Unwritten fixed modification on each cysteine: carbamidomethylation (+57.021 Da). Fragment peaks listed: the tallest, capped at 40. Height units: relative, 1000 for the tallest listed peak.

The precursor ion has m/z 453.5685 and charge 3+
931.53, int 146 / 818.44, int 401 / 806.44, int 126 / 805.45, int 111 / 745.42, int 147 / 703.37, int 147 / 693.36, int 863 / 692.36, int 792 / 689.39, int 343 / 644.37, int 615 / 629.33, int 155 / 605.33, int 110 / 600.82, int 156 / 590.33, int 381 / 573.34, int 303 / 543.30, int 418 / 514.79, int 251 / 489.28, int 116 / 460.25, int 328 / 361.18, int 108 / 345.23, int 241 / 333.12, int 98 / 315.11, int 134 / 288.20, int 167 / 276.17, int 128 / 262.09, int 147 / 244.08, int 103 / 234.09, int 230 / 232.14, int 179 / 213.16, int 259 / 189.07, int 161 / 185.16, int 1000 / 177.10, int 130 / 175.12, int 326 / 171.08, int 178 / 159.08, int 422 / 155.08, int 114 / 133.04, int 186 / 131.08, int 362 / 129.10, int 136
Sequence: ASDITADLGPAATR (high)
PTMs: none | Chemical formula: C56H95N17O22 | Monoisotopic mass: 1357.6838 Da | Share of listed intensity explained: 17% | Cleavages seen: 4 of 13 | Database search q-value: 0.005 | Protein: Heptaprenyl diphosphate synthase component II (HEPPP synthase subunit 2) (FRAAL1046, Q0RRV4) | Protein's organism: Frankia alni
Ions assigned: y1 at 175.12; y2 at 276.17; y11++ at 543.30; y12++ at 600.82; b2 at 159.08; a2 at 131.08

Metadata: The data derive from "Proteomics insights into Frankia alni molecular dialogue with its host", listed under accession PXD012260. Source species: Frankia alni ACN14a. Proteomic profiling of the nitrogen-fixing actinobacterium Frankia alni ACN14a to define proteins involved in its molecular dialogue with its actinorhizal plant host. Sample details: strain: ACN14a. Protease used: trypsin. What were the spectra measured on? Q Exactive.